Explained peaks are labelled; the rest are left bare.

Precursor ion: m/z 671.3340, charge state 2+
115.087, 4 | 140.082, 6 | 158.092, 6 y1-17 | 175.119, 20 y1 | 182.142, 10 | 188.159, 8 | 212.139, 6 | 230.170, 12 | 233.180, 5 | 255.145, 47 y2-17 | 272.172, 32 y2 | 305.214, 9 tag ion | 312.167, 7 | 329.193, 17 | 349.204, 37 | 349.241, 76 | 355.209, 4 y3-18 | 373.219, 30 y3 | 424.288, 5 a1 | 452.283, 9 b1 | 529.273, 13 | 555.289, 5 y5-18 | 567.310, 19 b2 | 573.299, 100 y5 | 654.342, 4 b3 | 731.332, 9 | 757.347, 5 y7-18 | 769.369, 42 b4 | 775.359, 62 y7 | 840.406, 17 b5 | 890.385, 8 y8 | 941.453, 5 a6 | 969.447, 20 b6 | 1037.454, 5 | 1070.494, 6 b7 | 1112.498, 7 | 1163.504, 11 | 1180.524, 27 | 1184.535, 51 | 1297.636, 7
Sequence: (+304.21)-FDSDAETPR [secure, 99%]
Modified residues: a TMTpro tag on the N-terminus; Elemental formula: C51[13C]7H89N13[15N]2O21; Theoretical neutral mass: 1340.6533 Da; Precursor mass error: +0.1 ppm; Bond coverage: 8 of 8; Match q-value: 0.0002; Precursor neutral mass: 1340.653 Da; Order not shown by the fragments: none

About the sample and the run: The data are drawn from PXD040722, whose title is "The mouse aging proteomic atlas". Sample origin: Mus musculus. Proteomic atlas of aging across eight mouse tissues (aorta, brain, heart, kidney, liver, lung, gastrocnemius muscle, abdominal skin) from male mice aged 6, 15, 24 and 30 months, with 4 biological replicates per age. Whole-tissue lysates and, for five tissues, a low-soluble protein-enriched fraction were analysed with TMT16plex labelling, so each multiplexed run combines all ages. Experimental condition: strain: C57BL/6J; genotype: wild type; mixed in run: ages 6, 15, 24 and 30 months. Proteins were subjected to digestion with trypsin. Tandem mass spectra were obtained on Orbitrap Fusion Lumos.